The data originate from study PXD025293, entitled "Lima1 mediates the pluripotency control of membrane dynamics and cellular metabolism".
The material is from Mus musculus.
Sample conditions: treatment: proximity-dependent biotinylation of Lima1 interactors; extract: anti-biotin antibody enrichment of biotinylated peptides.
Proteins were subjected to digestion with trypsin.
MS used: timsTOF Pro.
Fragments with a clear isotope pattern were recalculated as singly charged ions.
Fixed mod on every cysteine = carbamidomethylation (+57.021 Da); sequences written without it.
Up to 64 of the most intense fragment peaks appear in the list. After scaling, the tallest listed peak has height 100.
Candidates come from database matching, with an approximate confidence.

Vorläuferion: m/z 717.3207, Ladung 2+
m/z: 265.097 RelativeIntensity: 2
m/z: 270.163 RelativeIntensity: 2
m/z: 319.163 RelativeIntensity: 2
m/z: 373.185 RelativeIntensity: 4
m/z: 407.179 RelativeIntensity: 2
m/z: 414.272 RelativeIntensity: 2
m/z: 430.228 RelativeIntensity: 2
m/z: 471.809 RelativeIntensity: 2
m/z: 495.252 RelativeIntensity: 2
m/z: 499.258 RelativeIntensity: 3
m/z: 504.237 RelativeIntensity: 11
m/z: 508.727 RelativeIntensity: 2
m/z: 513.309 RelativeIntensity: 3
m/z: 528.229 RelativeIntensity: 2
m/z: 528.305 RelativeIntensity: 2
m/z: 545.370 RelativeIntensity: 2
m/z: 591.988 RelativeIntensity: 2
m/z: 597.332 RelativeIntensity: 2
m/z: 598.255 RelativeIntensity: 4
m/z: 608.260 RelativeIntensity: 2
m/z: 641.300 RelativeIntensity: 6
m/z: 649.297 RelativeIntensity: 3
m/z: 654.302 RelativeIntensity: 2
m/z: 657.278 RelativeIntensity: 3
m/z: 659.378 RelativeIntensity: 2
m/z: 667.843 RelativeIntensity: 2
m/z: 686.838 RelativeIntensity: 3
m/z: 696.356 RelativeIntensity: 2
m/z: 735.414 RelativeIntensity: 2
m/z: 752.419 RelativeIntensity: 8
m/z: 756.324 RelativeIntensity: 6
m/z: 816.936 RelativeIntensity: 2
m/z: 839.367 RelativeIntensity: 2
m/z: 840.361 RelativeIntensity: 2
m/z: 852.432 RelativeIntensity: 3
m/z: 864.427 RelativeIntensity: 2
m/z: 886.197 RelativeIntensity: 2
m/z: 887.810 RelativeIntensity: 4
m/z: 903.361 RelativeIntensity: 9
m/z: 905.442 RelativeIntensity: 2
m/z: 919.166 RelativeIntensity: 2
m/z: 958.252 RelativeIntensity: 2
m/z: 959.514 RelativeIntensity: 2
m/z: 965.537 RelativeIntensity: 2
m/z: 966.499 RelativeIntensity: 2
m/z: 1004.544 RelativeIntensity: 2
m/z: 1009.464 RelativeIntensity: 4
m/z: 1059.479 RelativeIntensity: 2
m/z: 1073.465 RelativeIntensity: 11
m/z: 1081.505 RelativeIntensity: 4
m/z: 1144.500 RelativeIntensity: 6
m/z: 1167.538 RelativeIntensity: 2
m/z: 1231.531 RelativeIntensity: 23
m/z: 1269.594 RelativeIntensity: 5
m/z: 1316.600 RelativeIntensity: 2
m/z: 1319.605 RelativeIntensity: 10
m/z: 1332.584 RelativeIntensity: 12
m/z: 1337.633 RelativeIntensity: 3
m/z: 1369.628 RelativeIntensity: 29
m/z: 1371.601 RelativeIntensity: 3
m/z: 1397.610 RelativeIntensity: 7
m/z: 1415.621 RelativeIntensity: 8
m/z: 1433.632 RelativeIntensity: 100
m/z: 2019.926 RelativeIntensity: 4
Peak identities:
  504.237 y4
  641.300 y5
  756.324 y6
  903.361 y7
  508.727 y8²⁺
  1073.465 y9
  1144.500 y10
  1231.531 y11
  1332.584 y12
  839.367 y7-CH4SO
  1009.464 y9-CH4SO
  528.229 y9-H2O²⁺
  1167.538 y11-CH4SO
  1433.632 p
Candidate peptides: {"TTSAGIM(+15.99)DHEEAR": "99%"}
Monoisotopic mass: 1432.6253 Da; Explained intensity: 53%; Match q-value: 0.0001; Taxon: Mus musculus; Measured neutral mass: 1432.627 Da; Peptide ends: one end was not made by the enzyme